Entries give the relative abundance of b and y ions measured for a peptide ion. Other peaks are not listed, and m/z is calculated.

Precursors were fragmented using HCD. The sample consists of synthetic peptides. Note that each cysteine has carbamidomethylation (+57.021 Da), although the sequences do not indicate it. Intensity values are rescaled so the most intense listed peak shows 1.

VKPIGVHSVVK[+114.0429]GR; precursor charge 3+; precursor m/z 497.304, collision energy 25
mz:228.171 | ab:0.070 | ann:b2; mz:448.757 | ab:0.010 | ann:y7²⁺; mz:526.802 | ab:0.040 | ann:y9²⁺; mz:573.347 | ab:0.020 | ann:y4; mz:583.344 | ab:0.020 | ann:y10²⁺; mz:631.870 | ab:1.000 | ann:y11²⁺;
mz:672.415 | ab:0.010 | ann:y5; mz:759.447 | ab:0.030 | ann:y6; mz:896.506 | ab:0.030 | ann:y7

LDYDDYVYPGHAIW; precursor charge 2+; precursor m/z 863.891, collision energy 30
mz:205.097 | ab:0.250 | ann:y1; mz:229.118 | ab:0.330 | ann:b2; mz:318.181 | ab:0.040 | ann:y2; mz:392.182 | ab:0.130 | ann:b3; mz:507.209 | ab:0.160 | ann:b4; mz:583.299 | ab:0.060 | ann:y5;
mz:622.235 | ab:0.160 | ann:b5; mz:669.786 | ab:0.010 | ann:b11²⁺; mz:680.352 | ab:1.000 | ann:y6; mz:785.299 | ab:0.130 | ann:b6; mz:843.415 | ab:0.590 | ann:y7; mz:884.367 | ab:0.060 | ann:b7;
mz:942.483 | ab:0.120 | ann:y8; mz:1047.431 | ab:0.020 | ann:b8; mz:1105.547 | ab:0.070 | ann:y9; mz:1220.573 | ab:0.060 | ann:y10; mz:1335.600 | ab:0.060 | ann:y11; mz:1409.601 | ab:0.040 | ann:b12;
mz:1498.664 | ab:0.020 | ann:y12

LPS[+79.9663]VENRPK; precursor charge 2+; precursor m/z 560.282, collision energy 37
mz:147.113 | ab:0.120 | ann:y1; mz:211.144 | ab:0.390 | ann:b2; mz:244.166 | ab:0.250 | ann:y2; mz:322.180 | ab:0.090 | ann:y5²⁺; mz:371.714 | ab:0.060 | ann:y6²⁺; mz:378.142 | ab:0.110 | ann:b3;
mz:400.267 | ab:0.120 | ann:y3; mz:503.740 | ab:0.110 | ann:y8²⁺; mz:514.310 | ab:0.680 | ann:y4; mz:643.352 | ab:1.000 | ann:y5; mz:742.421 | ab:0.730 | ann:y6

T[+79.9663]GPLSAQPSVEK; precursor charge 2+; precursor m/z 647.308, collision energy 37
mz:147.113 | ab:0.220 | ann:y1; mz:276.155 | ab:0.250 | ann:y2; mz:336.096 | ab:0.010 | ann:b3; mz:375.224 | ab:0.120 | ann:y3; mz:462.256 | ab:0.070 | ann:y4; mz:528.290 | ab:0.060 | ann:y10²⁺;
mz:559.309 | ab:1.000 | ann:y5; mz:687.367 | ab:0.050 | ann:y6; mz:758.404 | ab:0.210 | ann:y7; mz:845.436 | ab:0.530 | ann:y8; mz:958.520 | ab:0.310 | ann:y9; mz:1055.573 | ab:0.020 | ann:y10;
mz:1112.595 | ab:0.100 | ann:y11